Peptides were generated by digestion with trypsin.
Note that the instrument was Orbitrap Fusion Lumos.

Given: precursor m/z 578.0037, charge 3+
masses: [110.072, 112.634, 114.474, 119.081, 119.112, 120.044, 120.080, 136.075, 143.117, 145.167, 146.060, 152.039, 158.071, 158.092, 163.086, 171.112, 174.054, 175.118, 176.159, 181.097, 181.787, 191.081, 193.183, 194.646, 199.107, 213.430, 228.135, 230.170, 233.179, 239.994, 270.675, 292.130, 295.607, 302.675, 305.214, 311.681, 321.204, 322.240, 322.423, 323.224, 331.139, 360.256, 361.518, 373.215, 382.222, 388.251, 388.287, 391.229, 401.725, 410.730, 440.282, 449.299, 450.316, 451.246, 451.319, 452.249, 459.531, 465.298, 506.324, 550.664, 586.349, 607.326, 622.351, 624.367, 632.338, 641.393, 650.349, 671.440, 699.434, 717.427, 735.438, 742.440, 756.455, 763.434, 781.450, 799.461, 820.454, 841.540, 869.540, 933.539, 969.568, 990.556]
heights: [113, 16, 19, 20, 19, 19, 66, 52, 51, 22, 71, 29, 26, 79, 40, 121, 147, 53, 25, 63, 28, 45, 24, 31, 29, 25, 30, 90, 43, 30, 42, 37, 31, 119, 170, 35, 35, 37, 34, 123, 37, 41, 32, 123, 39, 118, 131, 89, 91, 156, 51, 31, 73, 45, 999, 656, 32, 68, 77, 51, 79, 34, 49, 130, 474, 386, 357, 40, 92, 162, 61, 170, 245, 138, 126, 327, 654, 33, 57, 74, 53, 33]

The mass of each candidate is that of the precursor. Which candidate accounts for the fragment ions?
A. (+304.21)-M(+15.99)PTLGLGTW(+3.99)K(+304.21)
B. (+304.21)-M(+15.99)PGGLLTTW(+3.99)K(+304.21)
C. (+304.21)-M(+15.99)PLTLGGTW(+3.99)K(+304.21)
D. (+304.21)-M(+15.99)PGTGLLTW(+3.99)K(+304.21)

The answer is (+304.21)-M(+15.99)PTLGLGTW(+3.99)K(+304.21), option A. Matched b and y ions per candidate: 12 for A, 6 for B, 10 for C and 6 for D.

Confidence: strong, 90%
Identified fragments: 143.117 [int LG-CO], 171.112 [int LG], 181.097 [int PT-H2O], 199.107 [int PT], 228.135 [int GLG], 292.130 [int TW(+3.99)], 305.214 [intact tag], 321.204 [y2^2+], 391.229 [y4-H2O^2+], 451.319 [y1], 452.249 [b1], 586.349 [b3-CH4SO], 622.351 [a3], 624.367 [y2-NH3], 632.338 [b3-H2O], 641.393 [y2], 650.349 [b3], 699.434 [b4-CH4SO], 735.438 [a4], 742.440 [y3], 756.455 [b5-CH4SO], 763.434 [b4], 781.450 [y4-H2O], 799.461 [y4], 820.454 [b5], 869.540 [b6-CH4SO], 933.539 [b6], 969.568 [y6], 990.556 [b7]